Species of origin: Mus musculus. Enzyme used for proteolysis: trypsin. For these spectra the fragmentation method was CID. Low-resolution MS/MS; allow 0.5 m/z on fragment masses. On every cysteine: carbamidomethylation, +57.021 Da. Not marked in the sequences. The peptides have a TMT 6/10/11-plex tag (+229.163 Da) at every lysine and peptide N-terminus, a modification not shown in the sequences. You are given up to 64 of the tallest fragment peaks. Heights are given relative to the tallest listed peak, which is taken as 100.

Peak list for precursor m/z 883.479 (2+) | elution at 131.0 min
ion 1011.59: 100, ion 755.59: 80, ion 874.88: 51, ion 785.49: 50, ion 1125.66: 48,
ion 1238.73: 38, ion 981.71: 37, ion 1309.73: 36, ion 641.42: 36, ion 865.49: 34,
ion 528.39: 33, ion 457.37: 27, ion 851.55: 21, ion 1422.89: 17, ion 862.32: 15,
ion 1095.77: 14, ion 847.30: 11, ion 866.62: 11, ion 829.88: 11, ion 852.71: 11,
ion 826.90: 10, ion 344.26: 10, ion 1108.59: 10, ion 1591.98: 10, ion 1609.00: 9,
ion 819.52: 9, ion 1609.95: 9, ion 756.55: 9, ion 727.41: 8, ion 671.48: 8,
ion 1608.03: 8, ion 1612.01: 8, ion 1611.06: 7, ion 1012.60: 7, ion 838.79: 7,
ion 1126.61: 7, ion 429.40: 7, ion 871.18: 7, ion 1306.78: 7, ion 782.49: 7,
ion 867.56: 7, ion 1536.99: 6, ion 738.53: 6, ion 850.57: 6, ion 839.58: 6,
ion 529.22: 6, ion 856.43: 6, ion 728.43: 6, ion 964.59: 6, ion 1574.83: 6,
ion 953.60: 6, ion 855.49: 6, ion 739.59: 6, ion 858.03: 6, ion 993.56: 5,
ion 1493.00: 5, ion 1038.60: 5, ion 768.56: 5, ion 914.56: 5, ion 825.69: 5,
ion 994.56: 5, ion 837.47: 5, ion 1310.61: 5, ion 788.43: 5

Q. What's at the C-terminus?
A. That is arginine (R).

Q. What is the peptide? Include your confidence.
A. NLALNPEGGPNWVR (firm, 99%)

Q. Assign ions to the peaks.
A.
y5: 671.48
y6: 728.43
y7: 785.49
y8: 914.56
y9: 1011.59
y10: 1125.66
y11: 1238.73
y12: 1309.73
y13: 1422.89
b1: 344.26
b2: 457.37
b3: 528.39
b4: 641.42
b5: 755.59
b7: 981.71
b8: 1038.60
b9: 1095.77
b11: 1306.78
b12: 1493.00
b13: 1591.98
y7-NH3: 768.56
y9-H2O: 993.56
y10-NH3: 1108.59
b5-NH3: 738.53
b7-NH3: 964.59
b13-NH3: 1574.83
a2: 429.40
a7: 953.60
precursor-H2O^2+: 874.88
b3 13C: 529.22
b5 13C: 756.55
y9 13C: 1012.60
y10 13C: 1126.61
y12 13C: 1310.61

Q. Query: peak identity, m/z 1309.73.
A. m/z 1309.73, ion y12, the last 12 residues (ALNPEGGPNWVR), charge 1+.

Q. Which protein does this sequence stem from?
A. Lysosomal acid glucosylceramidase (Gba1, P17439), residues 400 to 413.

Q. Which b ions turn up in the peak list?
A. b1, b2, b3, b4, b5, b7, b8, b9, b11, b12 and b13.